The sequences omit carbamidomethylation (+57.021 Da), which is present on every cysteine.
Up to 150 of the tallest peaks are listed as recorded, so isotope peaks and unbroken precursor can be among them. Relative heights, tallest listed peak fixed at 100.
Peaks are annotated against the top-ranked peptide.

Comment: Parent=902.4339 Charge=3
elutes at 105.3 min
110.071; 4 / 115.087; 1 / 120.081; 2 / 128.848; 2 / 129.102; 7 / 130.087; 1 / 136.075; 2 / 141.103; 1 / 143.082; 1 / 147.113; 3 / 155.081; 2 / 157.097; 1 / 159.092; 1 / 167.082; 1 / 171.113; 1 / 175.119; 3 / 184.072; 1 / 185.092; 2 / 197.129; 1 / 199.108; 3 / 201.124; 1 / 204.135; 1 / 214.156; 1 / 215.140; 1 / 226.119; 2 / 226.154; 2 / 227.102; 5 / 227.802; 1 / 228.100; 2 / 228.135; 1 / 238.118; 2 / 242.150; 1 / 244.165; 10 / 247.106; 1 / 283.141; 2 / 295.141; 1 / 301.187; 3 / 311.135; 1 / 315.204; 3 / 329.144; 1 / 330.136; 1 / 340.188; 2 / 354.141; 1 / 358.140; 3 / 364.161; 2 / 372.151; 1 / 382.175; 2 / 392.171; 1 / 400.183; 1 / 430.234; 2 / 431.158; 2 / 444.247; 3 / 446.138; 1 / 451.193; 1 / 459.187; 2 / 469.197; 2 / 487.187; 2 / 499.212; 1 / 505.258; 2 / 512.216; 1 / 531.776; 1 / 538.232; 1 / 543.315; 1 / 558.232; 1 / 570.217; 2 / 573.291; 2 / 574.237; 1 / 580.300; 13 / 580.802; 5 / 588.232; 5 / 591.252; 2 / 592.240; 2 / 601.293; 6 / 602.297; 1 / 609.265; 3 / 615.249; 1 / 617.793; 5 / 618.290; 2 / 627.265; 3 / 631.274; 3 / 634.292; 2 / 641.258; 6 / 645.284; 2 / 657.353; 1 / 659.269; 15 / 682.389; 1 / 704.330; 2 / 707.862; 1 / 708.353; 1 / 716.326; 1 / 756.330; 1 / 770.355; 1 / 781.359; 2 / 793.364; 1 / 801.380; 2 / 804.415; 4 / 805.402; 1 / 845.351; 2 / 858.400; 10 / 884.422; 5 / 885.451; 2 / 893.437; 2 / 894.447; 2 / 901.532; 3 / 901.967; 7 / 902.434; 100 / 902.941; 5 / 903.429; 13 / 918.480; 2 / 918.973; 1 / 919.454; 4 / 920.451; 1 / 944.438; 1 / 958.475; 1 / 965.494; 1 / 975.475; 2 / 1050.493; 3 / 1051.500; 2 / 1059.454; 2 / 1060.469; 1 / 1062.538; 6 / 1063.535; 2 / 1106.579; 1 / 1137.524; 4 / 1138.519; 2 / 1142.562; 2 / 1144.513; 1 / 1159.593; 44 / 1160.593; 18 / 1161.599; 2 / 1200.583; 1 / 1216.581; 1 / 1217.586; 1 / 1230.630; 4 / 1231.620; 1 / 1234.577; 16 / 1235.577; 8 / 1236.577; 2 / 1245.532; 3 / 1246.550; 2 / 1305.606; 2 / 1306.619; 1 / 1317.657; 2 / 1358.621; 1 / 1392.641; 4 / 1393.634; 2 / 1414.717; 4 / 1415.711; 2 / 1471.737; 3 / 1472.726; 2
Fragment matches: {"147.113": "y1+ +K", "244.165": "y2+ +P", "301.187": "y3+ +G", "430.234": "y4+ +E", "543.315": "y5+ +L", "657.353": "y6+ +N", "804.415": "y7+ +F", "919.454": "y8+ +D", "1050.493": "y9+ +M", "1137.524": "y10+ +S", "1234.577": "y11+ +P", "617.793": "y11++", "1305.606": "y12+ +A", "1392.641": "y13+ +S", "894.447": "y17++", "958.475": "y18++ +K", "975.475": "b10+", "1200.583": "b12+ +PQ", "1471.737": "b15+ +ISA", "129.102": "y1-H2O+", "130.087": "y1-NH3+", "226.154": "y2-H2O+", "1216.581": "y11-H2O+", "184.072": "b3-H2O+", "446.138": "b5-H2O+", "499.212": "b6-CH4SO+", "902.434": "precursor+++", "283.141": "internal GPQ", "329.144": "internal DVN", "431.158": "internal PSMD", "120.081": "imm(F)", "618.290": "y11++ isotope", "920.451": "y8+ isotope", "1051.500": "y9+ isotope", "1138.519": "y10+ isotope", "1217.586": "y11-H2O+ isotope", "1235.577": "y11+ isotope", "1236.577": "y11+ 2nd isotope", "1306.619": "y12+ isotope", "1393.634": "y13+ isotope"}
Sequences that fit:
1. GSGM[Oxidation]DVNLKGPQISAPSMDFNLEGPK - 0.99
Mods: oxidation on M4 | Molecular formula: C115H185N31O40S2 | Theoretical neutral mass: 2704.2837 Da | Precursor mass error: -1.4 ppm | Intensity explained: 40% | Organism: Mus musculus | Measured neutral mass: 2704.280 Da | Stretches of unproven order: G1-L8, P11-Q12

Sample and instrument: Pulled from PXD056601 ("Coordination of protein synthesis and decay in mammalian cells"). Sample source (organism): Mus musculus. Digestion was done with trypsin. Data were collected with HCD fragmentation on Orbitrap Exploris 480.